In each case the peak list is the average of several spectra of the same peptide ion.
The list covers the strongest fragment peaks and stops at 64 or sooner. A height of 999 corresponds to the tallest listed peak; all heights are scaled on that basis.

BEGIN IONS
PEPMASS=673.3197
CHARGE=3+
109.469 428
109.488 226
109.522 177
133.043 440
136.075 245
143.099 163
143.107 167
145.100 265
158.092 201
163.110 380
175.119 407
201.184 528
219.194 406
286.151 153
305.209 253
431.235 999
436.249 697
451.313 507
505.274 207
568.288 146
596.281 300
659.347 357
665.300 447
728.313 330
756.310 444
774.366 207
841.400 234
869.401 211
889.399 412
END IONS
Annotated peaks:
mz,ion
133.04,immonium C(cam)
158.09,y1-NH3
175.12,y1
286.15,y3-NH3
305.21,whole tag
431.24,y5
436.25,b1
568.29,a2
596.28,b2
659.35,y7
728.31,a3
756.31,b3
774.37,y8
841.40,a4
869.40,b4
889.40,y9
Best match: (itraq8)-MC(cam)C(cam)LFIN(deam)DLDAGAGR - secure
Modifications: an iTRAQ 8-plex tag on the N-terminus, carbamidomethylation on C2, carbamidomethylation on C3 and deamidation on N7
Calculated mass: 2016.9374 Da
Backbone bonds with an ion: 9 of 14
From protein: Ribulose bisphosphate carboxylase/oxygenase activase, chloroplastic (RCA, P10896)
Protein positions: 222-236
Organism: Arabidopsis thaliana

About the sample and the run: The sample was sourced from Arabidopsis thaliana. Precursors were fragmented using HCD.